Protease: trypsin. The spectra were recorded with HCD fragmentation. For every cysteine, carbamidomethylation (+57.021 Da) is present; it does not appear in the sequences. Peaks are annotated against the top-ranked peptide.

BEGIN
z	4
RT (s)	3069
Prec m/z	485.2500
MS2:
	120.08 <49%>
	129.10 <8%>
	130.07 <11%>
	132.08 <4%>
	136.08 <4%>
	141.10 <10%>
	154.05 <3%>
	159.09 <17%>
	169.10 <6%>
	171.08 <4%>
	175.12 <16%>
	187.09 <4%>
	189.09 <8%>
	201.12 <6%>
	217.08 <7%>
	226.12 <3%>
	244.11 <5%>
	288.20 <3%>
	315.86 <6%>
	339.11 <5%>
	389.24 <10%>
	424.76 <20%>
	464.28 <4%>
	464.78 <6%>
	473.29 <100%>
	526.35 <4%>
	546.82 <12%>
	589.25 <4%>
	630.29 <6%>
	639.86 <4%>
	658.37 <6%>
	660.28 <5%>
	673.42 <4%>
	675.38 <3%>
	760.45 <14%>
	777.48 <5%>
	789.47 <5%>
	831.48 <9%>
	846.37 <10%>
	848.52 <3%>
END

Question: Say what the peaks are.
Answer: 175.12: y1, 288.20: y2, 777.48: y6, 389.24: y6++, 848.52: y7, 424.76: y7++, 473.29: y8++, 315.86: y8+++, 546.82: y9++, 639.86: y10++, 675.38: y11++, 217.08: b2, 589.25: b5, 660.28: b6, 846.37: b7, 526.35: y4-NH3, 673.42: y5-NH3, 760.45: y6-NH3, 831.48: y7-NH3, 464.28: y8-H2O++, 464.78: y8-NH3++, 189.09: a2, 141.10: PA-CO internal, 169.10: PA internal, 658.37: PASFVR internal, 120.08: F immonium, 159.09: W immonium

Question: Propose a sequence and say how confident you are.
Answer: {"SEDKEAWFPASFVRLR": 0.90}

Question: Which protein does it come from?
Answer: Spermatogenesis-associated protein 13 (SPATA13, Q96N96), residues 189 to 204.

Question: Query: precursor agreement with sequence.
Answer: Calculation gives m/z 485.2522, hence an error of -4.5 ppm.

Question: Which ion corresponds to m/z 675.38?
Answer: m/z 675.38 is assigned as y11++, that is, the last 11 residues (AWFPASFVRLR), charge 2+.